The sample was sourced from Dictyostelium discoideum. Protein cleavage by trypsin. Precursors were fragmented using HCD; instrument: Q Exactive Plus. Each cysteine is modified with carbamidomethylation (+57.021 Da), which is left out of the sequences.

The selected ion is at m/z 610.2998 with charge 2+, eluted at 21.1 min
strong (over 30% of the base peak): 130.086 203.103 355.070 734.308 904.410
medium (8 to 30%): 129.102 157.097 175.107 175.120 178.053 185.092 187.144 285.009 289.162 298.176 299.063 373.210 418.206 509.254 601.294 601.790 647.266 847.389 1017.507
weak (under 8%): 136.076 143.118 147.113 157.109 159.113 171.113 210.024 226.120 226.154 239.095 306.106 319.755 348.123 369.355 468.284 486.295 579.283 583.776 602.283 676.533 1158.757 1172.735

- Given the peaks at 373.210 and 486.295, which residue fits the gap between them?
  The peaks are 113.085 apart, matching leucine or isoleucine (L/I) with residue mass 113.084.

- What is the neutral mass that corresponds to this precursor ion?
  1218.585 Da [(m/z − 1.00728) × 2].

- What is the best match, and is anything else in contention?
  TTIGISNDENR
ID confidence: near certain

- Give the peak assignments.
  y8 (904.41), y6 (734.31), b2 (203.10), y9 (1017.51), y9++ (509.25), y2 (289.16), a2 (175.11), b3-H2O (298.18), b2-H2O (185.09), precursor-NH3++ (601.79), y5 (647.27), y7 (847.39), y3 (418.21), precursor-H2O++ (601.29), b4 (373.21), y1 (175.12), b5 (486.30), b5-H2O (468.28), internal IG (171.11), internal IG-CO (143.12), y1-H2O (157.11)

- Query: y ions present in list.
  y1, y2, y3, y5, y6, y7, y8 and y9.

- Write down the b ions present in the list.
  b2, b4 and b5.